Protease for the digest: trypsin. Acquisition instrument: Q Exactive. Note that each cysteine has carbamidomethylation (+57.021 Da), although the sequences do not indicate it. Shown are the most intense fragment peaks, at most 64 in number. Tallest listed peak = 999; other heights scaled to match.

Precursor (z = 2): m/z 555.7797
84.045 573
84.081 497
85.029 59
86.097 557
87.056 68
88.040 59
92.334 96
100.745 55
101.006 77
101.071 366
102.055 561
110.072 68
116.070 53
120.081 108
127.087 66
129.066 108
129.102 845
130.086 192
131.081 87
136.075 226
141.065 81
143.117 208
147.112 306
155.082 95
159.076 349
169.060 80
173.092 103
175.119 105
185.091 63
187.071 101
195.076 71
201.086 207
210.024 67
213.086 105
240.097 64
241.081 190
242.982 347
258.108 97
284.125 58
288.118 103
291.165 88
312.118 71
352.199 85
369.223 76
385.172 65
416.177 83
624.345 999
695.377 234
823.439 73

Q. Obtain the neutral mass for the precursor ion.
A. 1109.545 Da. Working: subtract the proton mass 1.00728 from the m/z, then multiply by 2.

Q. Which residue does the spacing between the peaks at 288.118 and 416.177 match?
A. For a gap of 128.059, the match is glutamine (Q), with residue mass 128.059.

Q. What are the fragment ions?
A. 175.119: y(1) +R, 369.223: y(3) +PP, 624.345: y(6) +PAS, 695.377: y(7) +A, 823.439: y(8) +Q, 159.076: b(2) +TG, 288.118: b(3) +E, 416.177: b(4) +Q, 352.199: y(3)-NH3, 141.065: b(2)-H2O, 131.081: a(2), 84.045: E-H2O immonium, 101.071: Q immonium, 102.055: E immonium

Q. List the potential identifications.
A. TGEQAPASPPR
Estimated probability: 99%

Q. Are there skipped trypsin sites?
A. None present.

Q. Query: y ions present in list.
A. y1, y3, y6, y7 and y8.

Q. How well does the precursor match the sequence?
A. With a calculated m/z of 555.7805, the error comes to -1.5 ppm.